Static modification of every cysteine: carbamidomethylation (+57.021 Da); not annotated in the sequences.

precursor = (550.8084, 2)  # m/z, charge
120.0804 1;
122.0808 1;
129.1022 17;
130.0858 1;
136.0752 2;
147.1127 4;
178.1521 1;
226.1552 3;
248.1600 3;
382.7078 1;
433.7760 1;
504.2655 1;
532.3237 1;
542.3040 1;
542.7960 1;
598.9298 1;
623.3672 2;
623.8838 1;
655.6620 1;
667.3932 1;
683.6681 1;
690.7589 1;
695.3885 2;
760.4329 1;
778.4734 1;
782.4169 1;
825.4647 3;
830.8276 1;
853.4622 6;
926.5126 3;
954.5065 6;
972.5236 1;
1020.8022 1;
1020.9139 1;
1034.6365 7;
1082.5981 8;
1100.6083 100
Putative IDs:
1. RVLYYSATK, 99%
Formula: C51H81N13O14; Calculated mass: 1099.6026 Da; Organism: Homo sapiens; Measured neutral mass: 1099.602 Da
Annotated peaks: 129.1022 is y1-H2O+ | 130.0858 is y1-NH3+ | 136.0752 is Y immonium | 147.1127 is y1+ | 248.1600 is y2+ | 382.7078 is b6-H2O++ | 532.3237 is b4+ | 667.3932 is a5+ | 695.3885 is b5+ | 782.4169 is b6+ | 825.4647 is a7+ | 853.4622 is b7+ | 926.5126 is a8+ | 954.5065 is b8+ | 1100.6083 is precursor+

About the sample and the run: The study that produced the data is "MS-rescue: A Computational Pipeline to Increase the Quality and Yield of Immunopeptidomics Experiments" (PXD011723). The origin of the sample is Homo sapiens. Take into account that no protease digestion was applied to these peptides. Mass spectrometer used: Orbitrap Fusion Lumos.